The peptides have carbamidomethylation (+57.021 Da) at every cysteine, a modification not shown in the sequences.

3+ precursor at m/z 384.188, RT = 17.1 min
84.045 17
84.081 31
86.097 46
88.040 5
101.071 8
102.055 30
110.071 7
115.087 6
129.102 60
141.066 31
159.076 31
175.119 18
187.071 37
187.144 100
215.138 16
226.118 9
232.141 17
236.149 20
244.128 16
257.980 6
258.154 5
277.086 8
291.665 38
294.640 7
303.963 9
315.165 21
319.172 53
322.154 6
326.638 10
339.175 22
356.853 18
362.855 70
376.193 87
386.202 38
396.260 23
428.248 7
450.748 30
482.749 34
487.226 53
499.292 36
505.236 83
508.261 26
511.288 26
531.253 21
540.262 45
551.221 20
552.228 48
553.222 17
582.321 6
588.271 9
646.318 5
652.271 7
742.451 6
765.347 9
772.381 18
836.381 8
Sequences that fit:
1) ADKAIM[+15.9949]EGSGR: high, 99%
PTMs: oxidation on M6
Calculated mass: 1149.5448 Da
Bond coverage: 10 of 10
Protein match: Myosin-binding protein C, slow-type (Mybpc1, A0A571BEN1)
Protein positions: 549-559
Stretches of unproven order: none
Fragment ions:
84.045 17 imm(E-H2O)
84.081 31 imm(K-NH3)
86.097 46 imm(L/I)
88.040 5 imm(D)
101.071 8 ?
102.055 30 imm(E)
110.071 7 ?
115.087 6 ?
129.102 60 ?
141.066 31 ?
159.076 31 a2
175.119 18 y1
187.071 37 b2
187.144 100 ?
215.138 16 ?
226.118 9 ?
232.141 17 y2
236.149 20 ?
244.128 16 int. DK
257.980 6 ?
258.154 5 ?
277.086 8 int. M[+15.9949]E
291.665 38 ?
294.640 7 y6-CH4SO++
303.963 9 ?
315.165 21 b3
319.172 53 y3
322.154 6 ?
326.638 10 y6++
339.175 22 ?
356.853 18 ?
362.855 70 p-CH4SO+++
376.193 87 y4
386.202 38 b4
396.260 23 ?
428.248 7 int. DKAI
450.748 30 y9-CH4SO++
482.749 34 y9++
487.226 53 y5-H2O
499.292 36 b5
505.236 83 y5
508.261 26 y10-CH4SO++
511.288 26 ?
531.253 21 y10-H2O++
540.262 45 y10++
551.221 20 ?
552.228 48 ?
553.222 17 ?
582.321 6 b6-CH4SO
588.271 9 y6-CH4SO
646.318 5 b6
652.271 7 y6
742.451 6 ?
765.347 9 y7
772.381 18 ?
836.381 8 y8

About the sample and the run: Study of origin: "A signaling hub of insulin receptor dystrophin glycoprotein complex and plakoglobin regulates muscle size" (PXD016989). Sample origin: Mus musculus. Sample conditions: extract: anion exchange (Resource Q) protein complex fraction, SDS-PAGE lane in-gel digest. Proteins were digested with trypsin. Instrument: Q Exactive (fragmentation by HCD).